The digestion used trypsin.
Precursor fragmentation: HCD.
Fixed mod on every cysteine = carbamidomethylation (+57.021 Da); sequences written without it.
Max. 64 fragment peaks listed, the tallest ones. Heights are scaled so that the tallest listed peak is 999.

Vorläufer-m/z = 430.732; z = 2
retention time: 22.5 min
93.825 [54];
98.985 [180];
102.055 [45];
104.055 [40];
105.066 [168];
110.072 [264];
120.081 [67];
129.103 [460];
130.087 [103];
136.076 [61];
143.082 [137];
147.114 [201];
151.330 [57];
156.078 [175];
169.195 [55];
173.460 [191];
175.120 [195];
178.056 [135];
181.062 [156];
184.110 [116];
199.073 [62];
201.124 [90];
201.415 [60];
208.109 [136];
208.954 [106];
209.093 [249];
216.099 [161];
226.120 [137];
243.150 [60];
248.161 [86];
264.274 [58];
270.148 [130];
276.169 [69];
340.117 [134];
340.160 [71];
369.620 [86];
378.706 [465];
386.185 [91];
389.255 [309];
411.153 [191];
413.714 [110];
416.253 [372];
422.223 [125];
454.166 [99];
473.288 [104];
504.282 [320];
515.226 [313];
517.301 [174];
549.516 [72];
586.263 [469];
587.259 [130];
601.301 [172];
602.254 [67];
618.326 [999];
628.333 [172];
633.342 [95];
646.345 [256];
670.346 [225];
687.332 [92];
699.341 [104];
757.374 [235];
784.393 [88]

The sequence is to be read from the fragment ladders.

The precursor's neutral mass is 859.449 Da, given m/z 430.732 and charge 2+.

y series, reading in from the C-terminus, initial value water plus a proton (19.018):
y1 175.120: +156.102 = R
y2 276.169: +101.049 = T
y3 389.255: +113.086 = L/I
y4 504.282: +115.027 = D
y5 618.326: +114.044 = N
Remainder from the last y ion to MH+: 242.13 = a mass that would fit E + L/I, or K + N

Sequence with mass gaps: [242.13 Da]NDLTR. Mass does not tell L from I, so L stands for either.

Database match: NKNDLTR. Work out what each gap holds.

NK accounts for the 242.13 gap (calc. 242.138).
Peptide mass: 859.451 Da (calculated).

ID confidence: 95%
Explained peaks: 618.33: y5, 504.28: y4, 389.26: y3, 175.12: y1, 601.30: y5-NH3, 226.12: b2-NH3, 422.22: p-NH3^2, 340.16: b3-NH3, 276.17: y2, 243.15: b2